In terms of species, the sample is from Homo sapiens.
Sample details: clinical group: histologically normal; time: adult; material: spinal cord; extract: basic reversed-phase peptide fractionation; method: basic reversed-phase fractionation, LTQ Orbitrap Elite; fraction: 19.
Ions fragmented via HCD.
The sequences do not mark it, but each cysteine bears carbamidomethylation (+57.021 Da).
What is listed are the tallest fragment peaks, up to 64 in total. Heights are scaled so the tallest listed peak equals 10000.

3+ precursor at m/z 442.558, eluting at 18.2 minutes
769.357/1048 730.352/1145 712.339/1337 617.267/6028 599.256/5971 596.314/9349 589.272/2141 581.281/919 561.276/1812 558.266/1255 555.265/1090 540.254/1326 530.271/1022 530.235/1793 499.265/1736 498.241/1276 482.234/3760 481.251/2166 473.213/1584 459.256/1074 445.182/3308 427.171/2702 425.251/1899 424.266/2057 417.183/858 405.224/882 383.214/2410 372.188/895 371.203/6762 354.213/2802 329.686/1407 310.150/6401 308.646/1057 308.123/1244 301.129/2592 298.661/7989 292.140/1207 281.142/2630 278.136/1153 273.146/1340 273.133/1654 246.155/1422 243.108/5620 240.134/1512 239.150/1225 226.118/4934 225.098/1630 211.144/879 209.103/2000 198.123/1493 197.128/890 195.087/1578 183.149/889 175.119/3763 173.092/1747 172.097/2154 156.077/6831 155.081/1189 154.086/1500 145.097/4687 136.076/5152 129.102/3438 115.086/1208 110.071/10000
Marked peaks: y1 = 156.077 | y2 = 243.108 | y3 = 371.203 | y4 = 499.265 | y5 = 596.314 | y5++ = 298.661 | b2 = 173.092 | b3 = 310.150 | b4 = 473.213 | b5 = 530.235 | b6 = 617.267 | b7 = 730.352 | y2-H2O = 225.098 | y4-H2O = 481.251 | y4-NH3 = 482.234 | b2-H2O = 155.081 | b3-H2O = 292.140 | b6-H2O = 599.256 | b7-H2O = 712.339 | a2 = 145.097 | a6 = 589.272 | internal LP-CO = 183.149 | internal PQ-CO = 198.123 | internal AH = 209.103 | internal LP = 211.144 | internal PQ = 226.118 | internal HY-CO = 273.133 | internal HY = 301.129 | internal YGS = 308.123 | internal PQK = 354.213 | internal HYGS = 445.182 | immonium H = 110.071 | immonium Y = 136.076
Sequence: TAHYGSLPQKSH (99%)
Mods: none; Molecular formula: C58H88N18O18; Calculated monoisotopic mass: 1324.6524 Da; Backbone bonds with an ion: 10 of 11; Precursor neutral mass: 1324.652 Da